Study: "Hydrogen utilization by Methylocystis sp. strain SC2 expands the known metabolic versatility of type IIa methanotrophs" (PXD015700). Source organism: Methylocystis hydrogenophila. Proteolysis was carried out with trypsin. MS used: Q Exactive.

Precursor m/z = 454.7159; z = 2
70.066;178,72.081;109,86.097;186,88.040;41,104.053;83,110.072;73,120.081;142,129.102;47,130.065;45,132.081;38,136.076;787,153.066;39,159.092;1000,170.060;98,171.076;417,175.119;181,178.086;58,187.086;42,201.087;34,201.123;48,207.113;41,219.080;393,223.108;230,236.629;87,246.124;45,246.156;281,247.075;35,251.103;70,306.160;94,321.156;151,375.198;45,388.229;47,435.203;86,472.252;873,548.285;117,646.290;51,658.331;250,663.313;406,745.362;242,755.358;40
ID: YSWPEAR
Assignment confidence: secure
Precursor mass error: -1.7 ppm
Share of listed intensity explained: 61%
Cleavages seen: 6 of 6
Precursor neutral mass: 907.417 Da
Annotated peaks:
| m/z | ion |
|---|---|
| 175.119 | y1 |
| 246.156 | y2 |
| 375.198 | y3 |
| 472.252 | y4 |
| 236.629 | y4++ |
| 658.331 | y5 |
| 745.362 | y6 |
| 251.103 | b2 |
| 321.156 | y5-NH3++ |
| 223.108 | a2 |
| 201.087 | int EA |
| 70.066 | immonium P |
| 136.076 | immonium Y |
| 159.092 | immonium W |